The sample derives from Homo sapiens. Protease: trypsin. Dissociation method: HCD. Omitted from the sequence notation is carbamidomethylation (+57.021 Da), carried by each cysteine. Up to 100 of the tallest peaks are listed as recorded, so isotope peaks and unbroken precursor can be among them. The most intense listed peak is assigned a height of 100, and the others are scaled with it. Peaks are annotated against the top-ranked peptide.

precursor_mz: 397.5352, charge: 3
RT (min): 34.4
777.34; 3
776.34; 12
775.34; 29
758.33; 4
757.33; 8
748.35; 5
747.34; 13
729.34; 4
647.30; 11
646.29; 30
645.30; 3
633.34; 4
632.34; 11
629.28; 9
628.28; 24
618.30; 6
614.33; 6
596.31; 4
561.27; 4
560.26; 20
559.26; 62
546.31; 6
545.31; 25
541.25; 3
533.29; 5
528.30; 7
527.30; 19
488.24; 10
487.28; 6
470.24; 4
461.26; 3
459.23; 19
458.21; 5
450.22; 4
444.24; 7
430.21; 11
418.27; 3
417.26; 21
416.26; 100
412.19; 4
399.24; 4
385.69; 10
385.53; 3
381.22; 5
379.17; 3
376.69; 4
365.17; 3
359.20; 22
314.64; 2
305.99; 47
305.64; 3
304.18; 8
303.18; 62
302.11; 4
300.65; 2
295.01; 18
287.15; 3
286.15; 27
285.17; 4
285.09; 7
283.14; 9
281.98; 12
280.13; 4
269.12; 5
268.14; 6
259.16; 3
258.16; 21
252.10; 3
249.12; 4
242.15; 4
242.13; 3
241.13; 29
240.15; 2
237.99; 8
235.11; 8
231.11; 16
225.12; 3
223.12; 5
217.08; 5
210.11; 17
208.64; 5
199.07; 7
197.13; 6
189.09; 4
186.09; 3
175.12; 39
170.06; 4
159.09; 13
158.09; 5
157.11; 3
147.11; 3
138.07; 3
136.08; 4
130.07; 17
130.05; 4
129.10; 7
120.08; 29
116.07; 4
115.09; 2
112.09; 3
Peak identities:
175.12  y1+
303.18  y2+
416.26  y3+
208.64  y3++
545.31  y4+
632.34  y5+
258.16  b2+
444.24  b3+
559.26  b4+
280.13  b4++
646.29  b5+
775.34  b6+
157.11  y1-H2O+
158.09  y1-NH3+
285.17  y2-H2O+
286.15  y2-NH3+
399.24  y3-NH3+
527.30  y4-H2O+
614.33  y5-H2O+
240.15  b2-H2O+
241.13  b2-NH3+
541.25  b4-H2O+
628.28  b5-H2O+
314.64  b5-H2O++
757.33  b6-H2O+
379.17  b6-H2O++
618.30  a5+
747.34  a6+
189.09  internal SE-CO
199.07  internal SE-H2O
217.08  internal SE
302.11  internal WD
458.21  internal RWD
112.09  R-NH3 immonium
159.09  W immonium
259.16  b2+ isotope
287.15  y2-NH3+ isotope
304.18  y2+ isotope
417.26  y3+ isotope
418.27  y3+ 2nd isotope
528.30  y4-H2O+ isotope
546.31  y4+ isotope
560.26  b4+ isotope
561.27  b4+ 2nd isotope
629.28  b5-H2O+ isotope
633.34  y5+ isotope
647.30  b5+ isotope
748.35  a6+ isotope
758.33  b6-H2O+ isotope
776.34  b6+ isotope
777.34  b6+ 2nd isotope
Top hit: TRWDSELQR (99%)
Calculated monoisotopic mass: 1189.5840 Da
Mass error: -0.2 ppm
Bonds covered: 7 of 8
Protein: GPI-anchor transamidase component PIGT (PIGT, Q969N2)
Species: Homo sapiens
Neutral mass: 1189.584 Da
Residues whose order the peaks leave open: T1-R2